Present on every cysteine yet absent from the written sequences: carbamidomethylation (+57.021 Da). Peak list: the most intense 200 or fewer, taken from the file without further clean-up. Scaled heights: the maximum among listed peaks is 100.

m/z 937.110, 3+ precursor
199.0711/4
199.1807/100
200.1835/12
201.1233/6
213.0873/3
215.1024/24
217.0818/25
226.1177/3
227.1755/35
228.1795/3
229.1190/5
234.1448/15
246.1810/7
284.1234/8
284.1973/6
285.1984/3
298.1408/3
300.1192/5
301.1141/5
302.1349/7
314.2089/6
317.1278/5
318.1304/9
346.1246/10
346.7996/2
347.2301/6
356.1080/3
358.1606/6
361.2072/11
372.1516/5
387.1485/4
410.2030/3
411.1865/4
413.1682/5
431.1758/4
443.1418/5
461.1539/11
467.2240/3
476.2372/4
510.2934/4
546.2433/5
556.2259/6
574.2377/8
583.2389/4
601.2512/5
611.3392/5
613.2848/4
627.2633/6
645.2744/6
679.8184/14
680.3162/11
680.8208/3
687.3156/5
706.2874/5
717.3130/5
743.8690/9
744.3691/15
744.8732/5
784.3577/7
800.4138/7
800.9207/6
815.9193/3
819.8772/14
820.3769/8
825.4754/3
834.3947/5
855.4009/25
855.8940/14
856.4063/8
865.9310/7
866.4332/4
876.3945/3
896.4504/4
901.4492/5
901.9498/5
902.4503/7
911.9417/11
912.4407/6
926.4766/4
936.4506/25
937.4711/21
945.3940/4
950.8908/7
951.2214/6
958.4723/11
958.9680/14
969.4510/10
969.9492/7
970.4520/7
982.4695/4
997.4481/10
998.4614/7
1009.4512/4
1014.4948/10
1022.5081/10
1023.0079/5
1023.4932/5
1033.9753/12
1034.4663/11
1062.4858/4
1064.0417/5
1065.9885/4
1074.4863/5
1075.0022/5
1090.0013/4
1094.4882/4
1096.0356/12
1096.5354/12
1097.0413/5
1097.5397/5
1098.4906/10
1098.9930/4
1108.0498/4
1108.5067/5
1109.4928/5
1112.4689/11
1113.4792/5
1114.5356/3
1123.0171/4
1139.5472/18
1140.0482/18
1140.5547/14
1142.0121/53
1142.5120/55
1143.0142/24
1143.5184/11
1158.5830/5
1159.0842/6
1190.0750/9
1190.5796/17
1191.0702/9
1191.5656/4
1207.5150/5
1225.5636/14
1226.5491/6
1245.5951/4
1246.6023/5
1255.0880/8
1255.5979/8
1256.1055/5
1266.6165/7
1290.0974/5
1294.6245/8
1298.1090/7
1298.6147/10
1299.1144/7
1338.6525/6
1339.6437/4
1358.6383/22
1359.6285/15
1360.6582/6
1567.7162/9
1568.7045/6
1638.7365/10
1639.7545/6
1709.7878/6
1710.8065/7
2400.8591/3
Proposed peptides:
1. DVSETSFQNAMLKPM[Oxidation]CETLTYISK	0.99
PTMs: oxidation on M15 | Formula: C120H193N29O42S3 | Cleavages seen: 18 of 23 | Protein match: E3 ubiquitin-protein ligase listerin (LTN1, O94822)
Interpreted peaks: b2 at 215.10, y2 at 234.14, b3-H2O at 284.12, int. SET-H2O at 300.12, b3 at 302.13, int. NAM at 317.13, int. SET at 318.13, y3 at 347.23, b4-H2O at 413.17, b4 at 431.18, y4 at 510.29, b6-H2O at 601.25, y5 at 611.34, y11^2+ at 679.82, y11^2+ iso1 at 680.32, y11^2+ iso2 at 680.82, y12^2+ at 743.87, y12^2+ iso1 at 744.37, y12^2+ iso2 at 744.87, y13^2+ at 800.41, y13^2+ iso1 at 800.92, y7 at 825.48, y14^2+ at 865.93, y14^2+ iso1 at 866.43, y15^2+ at 901.45, y15^2+ iso1 at 901.95, y15^2+ iso2 at 902.45, y16-CH4SO^2+ at 926.48, y16^2+ at 958.47, y16^2+ iso1 at 958.97, y17^2+ at 1022.51, y17^2+ iso1 at 1023.01, y17^2+ iso2 at 1023.49, y18-CH4SO^2+ at 1064.04, y18^2+ at 1096.04, y18^2+ iso1 at 1096.54, y18^2+ iso2 at 1097.04, y18^2+ iso3 at 1097.54, y9 at 1114.54, y19^2+ at 1139.55, y19^2+ iso1 at 1140.05, y19^2+ iso2 at 1140.55, b20-NH3^2+ at 1142.01, b20-NH3^2+ iso1 at 1142.51, b20-NH3^2+ iso2 at 1143.01, b20-NH3^2+ iso3 at 1143.52, y20^2+ at 1190.08, y20^2+ iso1 at 1190.58, y20^2+ iso2 at 1191.07, y20^2+ iso3 at 1191.57, y21-H2O^2+ at 1245.60, y11-CH4SO at 1294.62, y22^2+ at 1298.11, y22^2+ iso1 at 1298.61, y22^2+ iso2 at 1299.11, y23-H2O^2+ at 1338.65, y11 at 1358.64, y11 iso1 at 1359.63

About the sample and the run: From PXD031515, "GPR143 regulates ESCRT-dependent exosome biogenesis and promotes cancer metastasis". The material is from Homo sapiens. The mass spectrometer was Q Exactive.